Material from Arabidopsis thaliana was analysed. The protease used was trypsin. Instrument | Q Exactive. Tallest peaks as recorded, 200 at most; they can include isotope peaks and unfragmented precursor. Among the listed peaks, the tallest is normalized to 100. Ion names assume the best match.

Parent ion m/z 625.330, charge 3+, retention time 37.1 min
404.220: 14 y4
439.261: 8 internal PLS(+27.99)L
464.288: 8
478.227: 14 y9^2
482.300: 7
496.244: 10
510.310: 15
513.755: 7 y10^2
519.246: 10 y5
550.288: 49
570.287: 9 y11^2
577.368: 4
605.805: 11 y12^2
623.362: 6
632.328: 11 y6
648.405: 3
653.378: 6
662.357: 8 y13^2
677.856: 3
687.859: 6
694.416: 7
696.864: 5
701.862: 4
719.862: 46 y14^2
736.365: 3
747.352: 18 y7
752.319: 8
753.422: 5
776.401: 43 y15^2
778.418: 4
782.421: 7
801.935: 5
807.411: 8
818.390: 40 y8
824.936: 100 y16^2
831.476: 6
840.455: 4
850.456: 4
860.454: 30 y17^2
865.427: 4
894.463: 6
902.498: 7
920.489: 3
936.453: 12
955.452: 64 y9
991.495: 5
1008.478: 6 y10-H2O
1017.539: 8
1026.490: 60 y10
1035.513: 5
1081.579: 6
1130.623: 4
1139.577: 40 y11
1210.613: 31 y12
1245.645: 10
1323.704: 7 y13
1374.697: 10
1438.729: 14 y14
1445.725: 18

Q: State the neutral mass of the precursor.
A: 1872.968 Da [(m/z − 1.00728) × 3].

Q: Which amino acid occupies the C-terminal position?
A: It is lysine (K).

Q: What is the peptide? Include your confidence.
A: GPAPLS(+27.99)LALAHADIDEAGK
Certainty: strong, 90%

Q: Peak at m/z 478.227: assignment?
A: m/z 478.227 is assigned as y9^2, that is, the last 9 residues (HADIDEAGK), charge 2+.